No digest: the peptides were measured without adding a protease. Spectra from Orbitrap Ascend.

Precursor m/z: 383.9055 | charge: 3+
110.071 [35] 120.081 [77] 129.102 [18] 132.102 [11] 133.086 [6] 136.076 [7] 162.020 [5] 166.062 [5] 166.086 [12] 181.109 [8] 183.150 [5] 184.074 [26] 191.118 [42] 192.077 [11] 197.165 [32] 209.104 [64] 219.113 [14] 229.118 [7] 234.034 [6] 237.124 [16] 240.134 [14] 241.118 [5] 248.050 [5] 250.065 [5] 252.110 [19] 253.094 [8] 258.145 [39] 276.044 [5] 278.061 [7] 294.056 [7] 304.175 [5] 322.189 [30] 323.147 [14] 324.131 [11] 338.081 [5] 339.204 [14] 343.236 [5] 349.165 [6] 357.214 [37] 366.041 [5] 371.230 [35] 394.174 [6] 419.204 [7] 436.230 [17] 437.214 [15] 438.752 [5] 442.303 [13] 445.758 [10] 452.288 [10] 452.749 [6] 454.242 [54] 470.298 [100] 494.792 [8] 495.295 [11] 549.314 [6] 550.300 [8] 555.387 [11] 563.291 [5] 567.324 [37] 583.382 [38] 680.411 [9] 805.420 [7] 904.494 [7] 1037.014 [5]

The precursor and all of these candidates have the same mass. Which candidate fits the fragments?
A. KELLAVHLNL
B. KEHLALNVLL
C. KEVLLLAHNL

Option C, KEVLLLAHNL.

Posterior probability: 0.99
Matched peaks: 132.102 [y1] | 454.242 [y4] | 567.324 [y5] | 680.411 [y6] | 258.145 [b2] | 357.214 [b3] | 470.298 [b4] | 583.382 [b5] | 229.118 [y2-17] | 436.230 [y4-18] | 437.214 [y4-17] | 219.113 [y4-17^2] | 550.300 [y5-17] | 240.134 [b2-18] | 241.118 [b2-17] | 339.204 [b3-18] | 452.288 [b4-18] | 442.303 [a4] | 555.387 [a5] | 181.109 [internal AH-28] | 209.104 [internal AH] | 252.110 [internal HN] | 322.189 [internal LAH] | 323.147 [internal AHN] | 110.071 [imm(H)]